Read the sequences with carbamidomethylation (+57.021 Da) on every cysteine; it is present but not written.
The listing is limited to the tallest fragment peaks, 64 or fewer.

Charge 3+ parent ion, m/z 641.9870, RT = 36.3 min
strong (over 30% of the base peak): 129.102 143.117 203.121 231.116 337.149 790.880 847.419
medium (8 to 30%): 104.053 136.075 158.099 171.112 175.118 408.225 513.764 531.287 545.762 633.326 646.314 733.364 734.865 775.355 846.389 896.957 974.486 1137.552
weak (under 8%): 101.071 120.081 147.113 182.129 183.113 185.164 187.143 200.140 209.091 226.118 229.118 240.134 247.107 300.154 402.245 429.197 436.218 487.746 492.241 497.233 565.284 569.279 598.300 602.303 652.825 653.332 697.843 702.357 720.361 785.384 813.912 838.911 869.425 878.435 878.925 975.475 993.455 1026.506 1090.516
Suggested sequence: MVLDAEKYKAEDEVQR 99%
Modifications: none
Chemical formula: C82H134N22O29S
Precursor error: -0.8 ppm
Bond coverage: 14 of 15
Taxon: Homo sapiens
Observed mass: 1922.939 Da
Order not fixed by the main ion series: V14-Q15
Marked peaks:
m/z 203.121: a_2+
m/z 847.419: y_14++
m/z 231.116: b_2+
m/z 790.880: y_13++
m/z 846.389: y_7+
m/z 733.364: y_12++
m/z 104.053: imm(M)
m/z 1137.552: y_9+
m/z 974.486: y_8+
m/z 136.075: imm(Y)
m/z 896.957: y_15++
m/z 531.287: y_4+
m/z 646.314: y_5+
m/z 633.326: y_10++
m/z 775.355: y_6+
m/z 175.118: y_1+
m/z 565.284: y_14+++
m/z 101.071: imm(Q)
m/z 429.197: internal-LDAE
m/z 300.154: internal-LDA
m/z 229.118: internal-LD
m/z 200.140: internal-KA
m/z 697.843: y_11++
m/z 838.911: y_14-NH3++
m/z 402.245: y_3+
m/z 487.746: y_8++
m/z 569.279: y_9++
m/z 492.241: internal-AEKY

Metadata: Sample source (organism): Homo sapiens. Experimental condition: material: ejaculated spermatozoa. Peptides were generated by digestion with trypsin. Fragmentation was done with HCD.